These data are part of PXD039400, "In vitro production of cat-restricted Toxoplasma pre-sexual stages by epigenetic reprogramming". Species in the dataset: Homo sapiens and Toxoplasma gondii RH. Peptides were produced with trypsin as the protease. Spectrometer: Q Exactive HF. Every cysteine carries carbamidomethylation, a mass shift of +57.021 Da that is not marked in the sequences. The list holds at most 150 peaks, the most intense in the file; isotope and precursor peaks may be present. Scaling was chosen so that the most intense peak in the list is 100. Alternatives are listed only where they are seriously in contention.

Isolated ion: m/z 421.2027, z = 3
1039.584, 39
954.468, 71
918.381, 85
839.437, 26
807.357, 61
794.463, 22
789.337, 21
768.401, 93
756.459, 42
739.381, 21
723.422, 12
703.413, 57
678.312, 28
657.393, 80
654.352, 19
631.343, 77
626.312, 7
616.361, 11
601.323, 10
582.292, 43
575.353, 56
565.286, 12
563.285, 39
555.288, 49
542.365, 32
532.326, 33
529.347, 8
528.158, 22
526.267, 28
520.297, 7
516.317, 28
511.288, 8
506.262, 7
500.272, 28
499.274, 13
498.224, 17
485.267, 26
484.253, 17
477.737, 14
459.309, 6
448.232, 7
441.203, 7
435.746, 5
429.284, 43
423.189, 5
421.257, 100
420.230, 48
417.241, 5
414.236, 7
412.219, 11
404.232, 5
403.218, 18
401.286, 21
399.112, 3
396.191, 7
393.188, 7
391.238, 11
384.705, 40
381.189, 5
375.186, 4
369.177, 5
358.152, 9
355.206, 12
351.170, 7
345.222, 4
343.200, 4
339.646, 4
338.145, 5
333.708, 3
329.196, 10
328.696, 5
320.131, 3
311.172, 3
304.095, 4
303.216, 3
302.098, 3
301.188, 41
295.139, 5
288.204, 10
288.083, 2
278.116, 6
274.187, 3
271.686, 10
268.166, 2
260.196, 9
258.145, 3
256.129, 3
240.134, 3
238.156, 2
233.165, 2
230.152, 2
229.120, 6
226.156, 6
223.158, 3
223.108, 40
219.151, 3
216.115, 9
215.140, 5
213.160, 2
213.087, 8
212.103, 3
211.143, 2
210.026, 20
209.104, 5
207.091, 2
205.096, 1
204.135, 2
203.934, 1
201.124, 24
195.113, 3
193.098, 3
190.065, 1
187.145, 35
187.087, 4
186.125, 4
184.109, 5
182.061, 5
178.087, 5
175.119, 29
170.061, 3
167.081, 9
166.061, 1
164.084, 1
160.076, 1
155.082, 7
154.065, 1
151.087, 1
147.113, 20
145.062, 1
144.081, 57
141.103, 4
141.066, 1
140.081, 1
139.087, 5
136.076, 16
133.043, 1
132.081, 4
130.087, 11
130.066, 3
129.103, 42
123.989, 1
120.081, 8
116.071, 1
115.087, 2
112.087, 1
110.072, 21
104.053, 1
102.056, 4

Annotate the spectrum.
768.40 (y7), 954.47 (y8), 555.29 (y5), 129.10 (y1-H2O), 384.71 (y7^2), 223.11 (a2), 110.07 (imm(H)), 147.11 (y1), 654.35 (y6), 484.25 (y4), 136.08 (imm(Y)), 477.74 (y8^2), 355.21 (y3), 130.09 (y1-NH3), 358.15 (int(GWN)), 506.26 (y9^2), 338.15 (int(EAH)), 102.06 (imm(E))

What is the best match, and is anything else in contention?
{"SYGWNVAEAHK": 0.90}

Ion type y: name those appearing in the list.
y1, y3, y4, y5, y6, y7, y8 and y9.

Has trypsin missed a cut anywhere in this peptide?
No.

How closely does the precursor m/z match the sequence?
The mass error is -2.0 ppm, as the calculated m/z is 421.2035.

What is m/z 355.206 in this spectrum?
m/z 355.206 = y3; the last 3 residues (AHK), charge 1+.